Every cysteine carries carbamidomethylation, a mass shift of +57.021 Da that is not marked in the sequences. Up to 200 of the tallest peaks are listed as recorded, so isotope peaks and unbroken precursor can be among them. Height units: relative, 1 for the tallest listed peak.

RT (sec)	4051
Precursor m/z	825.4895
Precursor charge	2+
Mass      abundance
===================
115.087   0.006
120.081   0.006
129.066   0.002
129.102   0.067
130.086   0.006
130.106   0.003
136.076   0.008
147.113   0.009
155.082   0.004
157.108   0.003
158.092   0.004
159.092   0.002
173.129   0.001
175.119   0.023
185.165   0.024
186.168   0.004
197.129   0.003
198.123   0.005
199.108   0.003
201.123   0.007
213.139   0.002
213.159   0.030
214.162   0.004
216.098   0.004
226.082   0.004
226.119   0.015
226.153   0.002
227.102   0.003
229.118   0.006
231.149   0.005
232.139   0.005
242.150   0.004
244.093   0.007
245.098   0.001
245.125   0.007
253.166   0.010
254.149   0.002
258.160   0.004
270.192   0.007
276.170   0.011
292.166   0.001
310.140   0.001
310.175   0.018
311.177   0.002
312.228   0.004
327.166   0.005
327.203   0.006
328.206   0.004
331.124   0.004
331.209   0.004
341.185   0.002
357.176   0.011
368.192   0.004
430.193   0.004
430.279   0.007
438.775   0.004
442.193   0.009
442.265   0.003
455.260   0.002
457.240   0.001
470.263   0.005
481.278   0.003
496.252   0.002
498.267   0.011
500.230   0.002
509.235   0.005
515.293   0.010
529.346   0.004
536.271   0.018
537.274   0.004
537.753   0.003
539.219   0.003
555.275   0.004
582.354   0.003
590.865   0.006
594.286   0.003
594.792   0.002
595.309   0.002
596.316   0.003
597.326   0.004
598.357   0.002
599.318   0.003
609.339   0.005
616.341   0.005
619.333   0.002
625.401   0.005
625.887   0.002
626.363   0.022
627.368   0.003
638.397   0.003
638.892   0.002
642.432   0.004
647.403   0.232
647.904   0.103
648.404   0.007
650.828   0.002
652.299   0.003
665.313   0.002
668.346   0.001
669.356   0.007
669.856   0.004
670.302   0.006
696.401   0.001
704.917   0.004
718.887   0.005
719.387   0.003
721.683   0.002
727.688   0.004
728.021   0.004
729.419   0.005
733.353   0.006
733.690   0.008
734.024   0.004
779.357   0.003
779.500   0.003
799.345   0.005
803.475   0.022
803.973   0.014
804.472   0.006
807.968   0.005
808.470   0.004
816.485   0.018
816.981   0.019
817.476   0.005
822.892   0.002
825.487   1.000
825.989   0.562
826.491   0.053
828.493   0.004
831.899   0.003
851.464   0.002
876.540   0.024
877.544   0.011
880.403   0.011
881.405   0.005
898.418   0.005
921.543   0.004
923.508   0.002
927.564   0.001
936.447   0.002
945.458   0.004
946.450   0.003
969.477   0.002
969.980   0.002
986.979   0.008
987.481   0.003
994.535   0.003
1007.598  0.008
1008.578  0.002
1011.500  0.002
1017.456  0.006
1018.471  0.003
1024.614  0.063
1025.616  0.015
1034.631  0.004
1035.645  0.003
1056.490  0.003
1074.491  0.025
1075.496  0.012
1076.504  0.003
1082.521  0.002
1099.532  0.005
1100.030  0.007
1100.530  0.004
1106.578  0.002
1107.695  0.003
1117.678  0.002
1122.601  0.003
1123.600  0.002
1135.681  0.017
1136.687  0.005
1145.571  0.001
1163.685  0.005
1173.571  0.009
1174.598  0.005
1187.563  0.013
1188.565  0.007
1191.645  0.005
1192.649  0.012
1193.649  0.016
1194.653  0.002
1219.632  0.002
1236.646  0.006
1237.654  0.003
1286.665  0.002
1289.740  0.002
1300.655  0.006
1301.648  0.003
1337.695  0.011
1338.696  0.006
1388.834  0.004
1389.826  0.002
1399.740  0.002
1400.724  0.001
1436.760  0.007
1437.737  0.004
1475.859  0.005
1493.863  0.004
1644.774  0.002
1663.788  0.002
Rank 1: GALDLRPVVLTPGVSR
ID confidence: very strong, 99%
Modified residues: none; Formula: C73H128N22O21; Calculated monoisotopic mass: 1648.9624 Da; Precursor error: +1.2 ppm; Explained intensity: 75%; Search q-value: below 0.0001; Organism: Myxococcus xanthus; Neutral mass: 1648.964 Da; Order not shown by the fragments: G1-A2, P12-V14
Ions assigned:
b2: 129.07
PG internal: 155.08
y1-H2O: 157.11
y1-NH3: 158.09
y1: 175.12
VL-CO internal: 185.17
VL-CO internal 13C: 186.17
PV internal: 197.13
TP internal: 199.11
LD-CO internal: 201.12
VL internal: 213.16
VL internal 13C: 214.16
LD internal: 229.12
b3: 242.15
y2-NH3: 245.13
PGV internal: 254.15
LR internal: 270.19
VVL internal: 312.23
PGVS internal: 341.19
b4: 357.18
a5: 442.27
b5: 470.26
y5-NH3: 498.27
y5: 515.29
y11-NH3²⁺: 582.35
y11²⁺: 590.87
y6-NH3: 599.32
b6-NH3: 609.34
y6: 616.34
b6: 626.36
b6 13C: 627.37
y12-H2O²⁺: 638.40
y12²⁺: 647.40
y12²⁺ 13C: 647.90
y12²⁺ 13C2: 648.40
y13-NH3²⁺: 696.40
y13²⁺: 704.92
y7: 729.42
p-H2O²⁺: 816.49
p-H2O²⁺ 13C: 816.98
p-H2O²⁺ 13C2: 817.48
p²⁺: 825.49
p²⁺ 13C: 825.99
p²⁺ 13C2: 826.49
y8: 828.49
b9: 921.54
y9: 927.56
y10: 1024.61
y10 13C: 1025.62
b10: 1034.63
a11: 1107.70
b11-H2O: 1117.68
b11: 1135.68
b11 13C: 1136.69
y11-NH3: 1163.69
b14: 1388.83
b14 13C: 1389.83
b15: 1475.86
Further peaks fit a co-eluting peptide: KFPQTDIDEVILGHTNEPEYK, charge 3, m/z 825.08; its peaks: y1 147.11, b2 276.17, y2 310.18, y4 536.27, y5 665.31, y6 779.36, y7 880.40, y9 1074.49, b10 1173.57, y10 1187.56, b11 1286.67, y11 1300.66, b12 1399.74

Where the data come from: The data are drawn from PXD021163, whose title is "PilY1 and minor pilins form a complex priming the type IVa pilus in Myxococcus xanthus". The sample was obtained from Myxococcus xanthus DK 1622. Sample details: strain: DK1622 derivative. Protease: trypsin. Instrument for these spectra: Q Exactive.